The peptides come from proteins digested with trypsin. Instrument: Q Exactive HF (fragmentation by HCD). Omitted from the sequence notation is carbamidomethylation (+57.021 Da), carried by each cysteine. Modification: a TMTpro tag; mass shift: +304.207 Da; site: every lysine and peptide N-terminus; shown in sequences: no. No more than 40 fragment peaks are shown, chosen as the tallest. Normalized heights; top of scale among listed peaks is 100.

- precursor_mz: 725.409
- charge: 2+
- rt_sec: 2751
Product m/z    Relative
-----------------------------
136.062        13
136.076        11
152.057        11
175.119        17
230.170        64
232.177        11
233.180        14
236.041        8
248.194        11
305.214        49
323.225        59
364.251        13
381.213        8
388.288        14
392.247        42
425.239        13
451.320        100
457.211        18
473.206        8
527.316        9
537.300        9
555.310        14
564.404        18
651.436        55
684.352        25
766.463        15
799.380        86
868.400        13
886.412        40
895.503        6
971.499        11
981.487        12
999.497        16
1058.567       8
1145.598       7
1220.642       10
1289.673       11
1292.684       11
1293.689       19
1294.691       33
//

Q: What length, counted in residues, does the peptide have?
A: The peptide has 7 residues.

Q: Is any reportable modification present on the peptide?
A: The answer is no.

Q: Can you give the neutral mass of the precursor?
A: Result 1448.803 Da; calc: (m/z − 1.00728) × 2.

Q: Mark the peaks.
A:
ion	m/z
y1	451.320
b4	799.380
y3	651.436
whole tag	305.214
b1	392.247
b5	886.412
b3	684.352
y2	564.404
b6	999.497
y4	766.463
b2	555.310
b5-H2O	868.400
a1	364.251
b6-H2O	981.487
immonium Y	136.076
a6	971.499
a2	527.316
b2-H2O	537.300
y6	1058.567
y5	895.503

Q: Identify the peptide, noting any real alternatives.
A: SYEDSIK
Probability: 99%
Lower-ranked matches: n/a

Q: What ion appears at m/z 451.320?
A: m/z 451.320: y1, the last residue (K), charge 1+.